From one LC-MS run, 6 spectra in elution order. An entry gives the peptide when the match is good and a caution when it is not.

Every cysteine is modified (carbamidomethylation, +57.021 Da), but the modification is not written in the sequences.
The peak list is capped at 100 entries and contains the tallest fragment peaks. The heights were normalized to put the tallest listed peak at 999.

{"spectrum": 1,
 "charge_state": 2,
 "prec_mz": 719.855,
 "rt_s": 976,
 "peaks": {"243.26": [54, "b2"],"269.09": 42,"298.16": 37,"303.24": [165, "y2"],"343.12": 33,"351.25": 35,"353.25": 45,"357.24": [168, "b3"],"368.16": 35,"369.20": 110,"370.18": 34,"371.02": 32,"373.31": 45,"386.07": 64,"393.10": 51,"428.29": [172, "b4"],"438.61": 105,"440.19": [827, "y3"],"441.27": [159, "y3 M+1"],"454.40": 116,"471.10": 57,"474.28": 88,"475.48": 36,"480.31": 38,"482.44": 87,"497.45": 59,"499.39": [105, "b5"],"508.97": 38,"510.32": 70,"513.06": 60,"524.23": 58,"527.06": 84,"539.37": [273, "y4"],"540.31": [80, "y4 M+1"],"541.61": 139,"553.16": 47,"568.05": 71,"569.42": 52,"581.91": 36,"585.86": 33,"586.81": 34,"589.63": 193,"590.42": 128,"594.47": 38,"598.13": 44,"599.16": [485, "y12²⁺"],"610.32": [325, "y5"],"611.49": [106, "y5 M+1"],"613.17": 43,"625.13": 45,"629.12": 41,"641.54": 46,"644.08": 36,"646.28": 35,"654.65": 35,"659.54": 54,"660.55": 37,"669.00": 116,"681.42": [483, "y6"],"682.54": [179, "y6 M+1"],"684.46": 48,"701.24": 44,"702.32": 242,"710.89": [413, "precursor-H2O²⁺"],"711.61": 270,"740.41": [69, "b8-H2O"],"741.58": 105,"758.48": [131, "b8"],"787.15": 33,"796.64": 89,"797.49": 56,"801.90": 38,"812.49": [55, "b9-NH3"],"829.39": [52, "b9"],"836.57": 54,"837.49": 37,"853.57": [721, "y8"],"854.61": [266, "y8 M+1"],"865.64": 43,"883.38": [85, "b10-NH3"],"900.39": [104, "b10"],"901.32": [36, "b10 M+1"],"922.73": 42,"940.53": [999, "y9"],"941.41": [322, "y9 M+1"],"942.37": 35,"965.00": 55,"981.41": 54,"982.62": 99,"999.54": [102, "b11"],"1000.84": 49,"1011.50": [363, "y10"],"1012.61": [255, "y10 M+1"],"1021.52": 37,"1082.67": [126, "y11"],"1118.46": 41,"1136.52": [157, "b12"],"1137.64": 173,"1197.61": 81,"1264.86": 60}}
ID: LENAASGDAAVHQR - near certain, 99%
Formula: C58H95N21O22
Bonds covered: 10 of 13
Neutral mass: 1437.695 Da
Order taken from the database: L1-E2, G7-D8, Q13-R14

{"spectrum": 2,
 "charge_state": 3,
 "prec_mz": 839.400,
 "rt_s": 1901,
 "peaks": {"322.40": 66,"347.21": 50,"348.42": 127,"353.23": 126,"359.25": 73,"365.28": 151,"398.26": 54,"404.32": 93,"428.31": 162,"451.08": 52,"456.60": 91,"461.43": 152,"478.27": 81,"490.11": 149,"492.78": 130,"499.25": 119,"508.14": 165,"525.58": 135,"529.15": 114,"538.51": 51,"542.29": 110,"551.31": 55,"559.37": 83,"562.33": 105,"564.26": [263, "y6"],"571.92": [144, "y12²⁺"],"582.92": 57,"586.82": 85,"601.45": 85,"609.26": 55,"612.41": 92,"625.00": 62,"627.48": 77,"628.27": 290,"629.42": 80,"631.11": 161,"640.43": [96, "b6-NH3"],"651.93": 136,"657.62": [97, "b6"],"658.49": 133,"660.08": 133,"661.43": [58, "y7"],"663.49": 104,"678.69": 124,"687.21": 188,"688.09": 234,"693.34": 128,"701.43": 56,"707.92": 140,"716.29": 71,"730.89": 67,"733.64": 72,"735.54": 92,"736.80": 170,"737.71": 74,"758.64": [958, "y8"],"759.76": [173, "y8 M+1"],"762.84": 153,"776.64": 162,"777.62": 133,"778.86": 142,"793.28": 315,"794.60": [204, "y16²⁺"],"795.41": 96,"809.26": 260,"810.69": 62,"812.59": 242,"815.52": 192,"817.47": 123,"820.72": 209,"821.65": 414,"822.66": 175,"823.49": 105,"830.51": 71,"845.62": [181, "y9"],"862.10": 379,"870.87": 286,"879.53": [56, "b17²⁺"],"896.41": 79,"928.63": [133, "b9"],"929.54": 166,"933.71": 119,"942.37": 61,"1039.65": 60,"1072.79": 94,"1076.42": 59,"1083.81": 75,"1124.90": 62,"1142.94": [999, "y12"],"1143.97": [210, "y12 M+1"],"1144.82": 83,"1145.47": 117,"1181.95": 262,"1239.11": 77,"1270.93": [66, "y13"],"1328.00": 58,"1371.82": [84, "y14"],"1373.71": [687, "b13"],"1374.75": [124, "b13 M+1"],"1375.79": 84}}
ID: RDGEAQEAASETQPLSSPPTAASSK at M+1 - very likely, 85%
Formula: C102H167N31O43
Bonds covered: 9 of 24
Neutral mass: 2515.178 Da (M+1 peak)
Order taken from the database: R1-Q6, E7-A9, S10-E11, P14-S16, T20-K25

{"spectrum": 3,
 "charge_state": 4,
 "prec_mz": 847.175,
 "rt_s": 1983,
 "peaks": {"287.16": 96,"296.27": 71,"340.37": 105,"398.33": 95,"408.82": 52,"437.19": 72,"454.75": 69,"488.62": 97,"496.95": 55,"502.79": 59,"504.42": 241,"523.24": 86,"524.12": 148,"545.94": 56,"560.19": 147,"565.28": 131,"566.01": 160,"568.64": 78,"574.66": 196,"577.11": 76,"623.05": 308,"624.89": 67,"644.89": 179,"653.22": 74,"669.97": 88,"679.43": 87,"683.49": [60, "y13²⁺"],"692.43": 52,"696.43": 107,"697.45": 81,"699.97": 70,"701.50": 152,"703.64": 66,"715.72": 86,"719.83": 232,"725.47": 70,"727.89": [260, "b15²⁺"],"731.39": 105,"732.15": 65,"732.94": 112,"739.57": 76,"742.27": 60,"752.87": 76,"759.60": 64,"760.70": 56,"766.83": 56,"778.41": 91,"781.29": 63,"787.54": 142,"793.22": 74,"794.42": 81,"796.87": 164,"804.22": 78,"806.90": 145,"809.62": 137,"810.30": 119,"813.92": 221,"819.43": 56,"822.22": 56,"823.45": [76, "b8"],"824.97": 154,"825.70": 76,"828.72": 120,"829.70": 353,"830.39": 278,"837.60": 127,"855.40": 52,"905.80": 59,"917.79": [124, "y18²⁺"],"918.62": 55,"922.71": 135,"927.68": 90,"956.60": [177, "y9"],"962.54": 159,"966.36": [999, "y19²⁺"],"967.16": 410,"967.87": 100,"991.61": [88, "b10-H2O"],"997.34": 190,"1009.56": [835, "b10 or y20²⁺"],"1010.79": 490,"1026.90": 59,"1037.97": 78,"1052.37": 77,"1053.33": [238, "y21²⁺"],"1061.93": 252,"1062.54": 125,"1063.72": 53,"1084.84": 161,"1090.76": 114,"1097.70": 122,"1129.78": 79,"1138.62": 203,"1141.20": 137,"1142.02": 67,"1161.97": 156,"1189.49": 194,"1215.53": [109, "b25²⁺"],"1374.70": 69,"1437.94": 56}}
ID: SNPTPKPTVSPSSSSPNALVAQGSHSSTNSPVHK at M+1 - likely, 70% / SNPTPKPTVSPSSSSPN[Deamidated]ALVAQGSHSSTNSPVHK - long shot, 10% / SNPTPKPTVSPSSSSPNALVAQ[Deamidated]GSHSSTNSPVHK - long shot, 5%
Neutral mass: 3384.671 Da (M+1 peak)

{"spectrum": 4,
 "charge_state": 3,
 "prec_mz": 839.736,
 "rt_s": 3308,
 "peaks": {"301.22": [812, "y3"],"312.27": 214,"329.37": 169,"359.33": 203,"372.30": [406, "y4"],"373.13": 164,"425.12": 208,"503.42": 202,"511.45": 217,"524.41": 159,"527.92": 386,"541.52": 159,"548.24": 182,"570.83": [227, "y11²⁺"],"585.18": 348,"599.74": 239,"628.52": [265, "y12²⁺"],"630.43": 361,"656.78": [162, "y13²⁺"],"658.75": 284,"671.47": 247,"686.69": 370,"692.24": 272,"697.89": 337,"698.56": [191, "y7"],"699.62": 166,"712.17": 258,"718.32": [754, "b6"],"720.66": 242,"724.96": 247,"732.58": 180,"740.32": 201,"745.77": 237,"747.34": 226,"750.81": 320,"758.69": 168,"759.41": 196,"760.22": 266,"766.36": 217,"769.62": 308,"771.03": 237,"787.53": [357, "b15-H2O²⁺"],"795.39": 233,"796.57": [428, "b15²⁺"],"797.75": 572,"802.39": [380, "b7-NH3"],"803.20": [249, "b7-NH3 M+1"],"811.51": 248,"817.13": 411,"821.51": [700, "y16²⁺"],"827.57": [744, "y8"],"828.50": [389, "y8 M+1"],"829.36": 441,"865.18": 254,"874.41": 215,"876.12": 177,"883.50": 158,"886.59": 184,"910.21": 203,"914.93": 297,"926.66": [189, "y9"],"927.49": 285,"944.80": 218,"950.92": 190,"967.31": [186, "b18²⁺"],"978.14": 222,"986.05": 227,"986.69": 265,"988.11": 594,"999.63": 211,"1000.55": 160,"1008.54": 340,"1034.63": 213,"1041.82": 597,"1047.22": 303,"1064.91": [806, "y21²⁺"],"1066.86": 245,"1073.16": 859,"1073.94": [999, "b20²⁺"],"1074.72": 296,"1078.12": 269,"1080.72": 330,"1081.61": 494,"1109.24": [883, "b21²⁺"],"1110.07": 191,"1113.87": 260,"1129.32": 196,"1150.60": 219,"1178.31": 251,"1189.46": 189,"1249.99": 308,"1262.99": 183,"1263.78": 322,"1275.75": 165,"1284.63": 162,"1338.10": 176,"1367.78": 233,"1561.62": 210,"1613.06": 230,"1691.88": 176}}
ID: EEMSQLTGQNSGDVN[Deamidated]VEINVAPGK - likely, 65% / EEMSQLTGQNSGDVNVEIN[Deamidated]VAPGK - long shot, 10%
Neutral mass: 2516.186 Da

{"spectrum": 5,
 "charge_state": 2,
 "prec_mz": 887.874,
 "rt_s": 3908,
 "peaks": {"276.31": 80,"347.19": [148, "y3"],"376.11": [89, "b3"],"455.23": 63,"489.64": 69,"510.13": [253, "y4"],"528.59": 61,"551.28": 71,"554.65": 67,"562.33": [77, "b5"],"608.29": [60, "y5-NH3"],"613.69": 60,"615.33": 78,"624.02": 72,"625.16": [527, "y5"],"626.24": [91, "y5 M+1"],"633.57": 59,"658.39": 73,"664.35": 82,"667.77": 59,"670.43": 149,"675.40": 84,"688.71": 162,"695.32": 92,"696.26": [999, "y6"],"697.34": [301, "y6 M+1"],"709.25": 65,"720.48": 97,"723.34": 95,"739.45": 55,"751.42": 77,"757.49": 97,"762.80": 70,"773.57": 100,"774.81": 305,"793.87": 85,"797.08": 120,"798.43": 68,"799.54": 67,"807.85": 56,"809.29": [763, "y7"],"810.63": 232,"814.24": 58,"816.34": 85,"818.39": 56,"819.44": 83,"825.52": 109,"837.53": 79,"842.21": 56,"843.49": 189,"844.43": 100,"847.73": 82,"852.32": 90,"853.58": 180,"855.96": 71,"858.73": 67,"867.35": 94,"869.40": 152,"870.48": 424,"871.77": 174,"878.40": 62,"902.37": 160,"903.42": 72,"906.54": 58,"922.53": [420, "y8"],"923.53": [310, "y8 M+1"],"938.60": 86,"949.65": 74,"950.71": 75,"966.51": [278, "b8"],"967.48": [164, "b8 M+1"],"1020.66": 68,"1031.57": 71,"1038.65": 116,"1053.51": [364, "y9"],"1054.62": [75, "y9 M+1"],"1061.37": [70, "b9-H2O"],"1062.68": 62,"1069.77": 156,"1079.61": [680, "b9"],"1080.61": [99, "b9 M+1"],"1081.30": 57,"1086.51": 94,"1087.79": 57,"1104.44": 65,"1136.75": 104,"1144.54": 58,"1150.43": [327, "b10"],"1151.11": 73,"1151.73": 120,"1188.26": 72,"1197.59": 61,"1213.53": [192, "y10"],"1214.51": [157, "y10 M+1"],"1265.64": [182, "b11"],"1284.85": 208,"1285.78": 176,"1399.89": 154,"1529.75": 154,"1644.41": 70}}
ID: M[Oxidation]VEDACMLLADYN[Deamidated]GR - very likely, 95%
Formula: C72H115N19O27S3
Bonds covered: 9 of 14
Neutral mass: 1773.733 Da
Order taken from the database: M1-E3, D4-A5, N13-R15

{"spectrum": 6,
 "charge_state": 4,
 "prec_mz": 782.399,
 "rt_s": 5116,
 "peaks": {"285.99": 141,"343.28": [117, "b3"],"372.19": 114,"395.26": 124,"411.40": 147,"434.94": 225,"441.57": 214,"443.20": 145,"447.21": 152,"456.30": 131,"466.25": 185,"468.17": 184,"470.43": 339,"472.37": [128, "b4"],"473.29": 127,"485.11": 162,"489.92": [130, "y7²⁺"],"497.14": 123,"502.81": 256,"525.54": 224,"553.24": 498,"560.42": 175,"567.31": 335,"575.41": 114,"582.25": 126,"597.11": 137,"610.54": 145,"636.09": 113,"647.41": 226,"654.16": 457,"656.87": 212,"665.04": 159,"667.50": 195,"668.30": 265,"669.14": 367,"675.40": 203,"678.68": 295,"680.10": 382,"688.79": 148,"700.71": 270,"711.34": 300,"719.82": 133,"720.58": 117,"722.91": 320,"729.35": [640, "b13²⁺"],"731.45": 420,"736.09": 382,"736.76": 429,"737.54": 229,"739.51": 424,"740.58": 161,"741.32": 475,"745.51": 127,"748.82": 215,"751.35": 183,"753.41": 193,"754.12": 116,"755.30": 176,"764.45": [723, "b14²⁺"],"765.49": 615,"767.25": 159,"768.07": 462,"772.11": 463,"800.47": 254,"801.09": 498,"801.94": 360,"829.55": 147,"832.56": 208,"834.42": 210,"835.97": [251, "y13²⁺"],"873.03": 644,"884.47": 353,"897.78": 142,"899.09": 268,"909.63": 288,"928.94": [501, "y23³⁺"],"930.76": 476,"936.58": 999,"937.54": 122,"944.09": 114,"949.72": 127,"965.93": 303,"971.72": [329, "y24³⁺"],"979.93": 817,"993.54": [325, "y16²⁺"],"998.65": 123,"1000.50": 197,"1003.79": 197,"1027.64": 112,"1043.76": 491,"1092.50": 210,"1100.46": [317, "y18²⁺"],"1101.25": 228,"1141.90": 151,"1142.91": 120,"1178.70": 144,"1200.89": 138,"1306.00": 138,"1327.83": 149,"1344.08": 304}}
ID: TLQEDLVKDVLSN[Deamidated]AHIQNELEREFER - toss-up, 60% / TLQEDLVKDVLSNAHIQNELEREFER at M+1 - long shot, 25%
Neutral mass: 3125.567 Da

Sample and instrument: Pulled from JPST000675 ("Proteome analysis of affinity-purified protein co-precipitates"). Sampled organism(s): Homo sapiens. Proteins co-purifying with affinity-purified constructs from nucleosome/chromatin fractions of HEK293T cells were identified by mass spectrometry. Recorded for this sample: strain: HEK293T; material: nucleosome/chromatin fraction; extract: affinity purification. Digestion of the proteins employed trypsin. MS2 resolution: low (0.5 m/z tolerance).